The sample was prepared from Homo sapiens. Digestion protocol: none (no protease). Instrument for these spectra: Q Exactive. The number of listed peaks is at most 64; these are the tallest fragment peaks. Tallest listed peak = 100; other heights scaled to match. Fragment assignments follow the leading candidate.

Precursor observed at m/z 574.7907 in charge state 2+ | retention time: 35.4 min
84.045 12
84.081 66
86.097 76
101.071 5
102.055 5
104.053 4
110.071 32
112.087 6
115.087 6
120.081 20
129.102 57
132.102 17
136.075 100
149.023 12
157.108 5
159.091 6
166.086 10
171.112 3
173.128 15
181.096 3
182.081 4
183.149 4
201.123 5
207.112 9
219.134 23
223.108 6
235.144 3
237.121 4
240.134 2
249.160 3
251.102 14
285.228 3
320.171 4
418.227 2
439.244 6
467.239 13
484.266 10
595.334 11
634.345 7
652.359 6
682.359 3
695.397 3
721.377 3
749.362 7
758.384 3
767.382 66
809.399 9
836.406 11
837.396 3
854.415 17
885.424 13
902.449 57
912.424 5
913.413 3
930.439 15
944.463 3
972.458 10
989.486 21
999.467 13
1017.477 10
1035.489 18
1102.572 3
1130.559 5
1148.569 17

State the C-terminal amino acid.
Leucine or isoleucine, written L/I.

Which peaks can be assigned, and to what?
y1 +I = 132.102; y2 +S = 219.134; b2 +RY = 320.171; b3 +F = 467.239; b4 +K = 595.334; b5 +G = 652.359; b6 +D = 767.382; b7 +Y = 930.439; b8 +S = 1017.477; y2-H2O = 201.123; b5-H2O = 634.345; b7-NH3 = 913.413; b8-H2O = 999.467; a3 = 439.244; a7 = 902.449; a8 = 989.486; prec = 1148.569; int(YS-CO) = 223.108; int(YS) = 251.102; immonium K-NH3 = 84.081; immonium L/I = 86.097; immonium R-NH3 = 112.087; immonium F = 120.081; immonium Y = 136.075

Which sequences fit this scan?
RYFKGDYSI
Certainty: confident
Could also be: none close

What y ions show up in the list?
y1 and y2.

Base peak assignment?
You are looking at immonium Y at m/z 136.075, which corresponds to the immonium ion of tyrosine.

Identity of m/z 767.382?
The ion b6 accounts for m/z 767.382: the first 6 residues (RYFKGD), charge 1+.

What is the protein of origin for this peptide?
Inositol 1,4,5-trisphosphate-gated calcium channel ITPR2 (ITPR2, Q14571), residues 1702 to 1710.